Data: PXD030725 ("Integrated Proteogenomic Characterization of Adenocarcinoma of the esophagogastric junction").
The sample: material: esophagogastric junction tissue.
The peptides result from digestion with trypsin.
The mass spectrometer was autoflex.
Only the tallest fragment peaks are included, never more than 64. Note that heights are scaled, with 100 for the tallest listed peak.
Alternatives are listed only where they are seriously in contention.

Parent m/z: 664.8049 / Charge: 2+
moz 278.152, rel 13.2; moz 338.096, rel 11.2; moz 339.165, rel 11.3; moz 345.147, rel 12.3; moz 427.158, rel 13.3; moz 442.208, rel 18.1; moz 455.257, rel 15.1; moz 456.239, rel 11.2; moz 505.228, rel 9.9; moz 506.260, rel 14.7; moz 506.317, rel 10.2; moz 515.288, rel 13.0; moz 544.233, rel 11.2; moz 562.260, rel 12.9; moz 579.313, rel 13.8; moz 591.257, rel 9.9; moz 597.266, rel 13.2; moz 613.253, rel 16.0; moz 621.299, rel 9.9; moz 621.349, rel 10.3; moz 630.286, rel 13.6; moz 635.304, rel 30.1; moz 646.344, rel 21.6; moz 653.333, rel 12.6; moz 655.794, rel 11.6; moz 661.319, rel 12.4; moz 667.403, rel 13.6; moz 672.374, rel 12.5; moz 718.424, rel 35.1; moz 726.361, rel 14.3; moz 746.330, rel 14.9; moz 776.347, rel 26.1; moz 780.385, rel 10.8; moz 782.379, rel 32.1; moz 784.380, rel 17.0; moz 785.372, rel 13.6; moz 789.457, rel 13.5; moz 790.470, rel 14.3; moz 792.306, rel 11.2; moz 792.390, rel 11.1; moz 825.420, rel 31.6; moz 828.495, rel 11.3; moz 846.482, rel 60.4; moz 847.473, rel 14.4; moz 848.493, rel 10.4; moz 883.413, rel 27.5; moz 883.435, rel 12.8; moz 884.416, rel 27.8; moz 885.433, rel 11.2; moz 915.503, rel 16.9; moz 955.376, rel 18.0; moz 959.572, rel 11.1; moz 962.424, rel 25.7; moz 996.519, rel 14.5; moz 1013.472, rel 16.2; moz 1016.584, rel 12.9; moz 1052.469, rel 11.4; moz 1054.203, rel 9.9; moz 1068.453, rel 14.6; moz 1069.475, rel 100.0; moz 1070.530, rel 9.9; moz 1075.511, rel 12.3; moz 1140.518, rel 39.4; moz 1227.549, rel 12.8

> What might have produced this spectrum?
1. TSAGETFEDLMK, probability 99%

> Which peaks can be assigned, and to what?
278.15 y2; 442.21 y7 2+; 505.23 internal FEDL; 506.26 y4; 562.26 y10-NH3 2+; 635.30 y5; 655.79 prec-H2O 2+; 782.38 y6; 883.41 y7; 884.42 y7 isotope; 1052.47 y9-NH3; 1069.48 y9; 1140.52 y10; 1227.55 y11

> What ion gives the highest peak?
m/z: 1069.475 | Ion: y9 | Description: the last 9 residues (GETFEDLMK), charge 1+

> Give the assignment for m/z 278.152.
Ion: y2. m/z: 278.152. Corresponds to the last 2 residues (MK), charge 1+.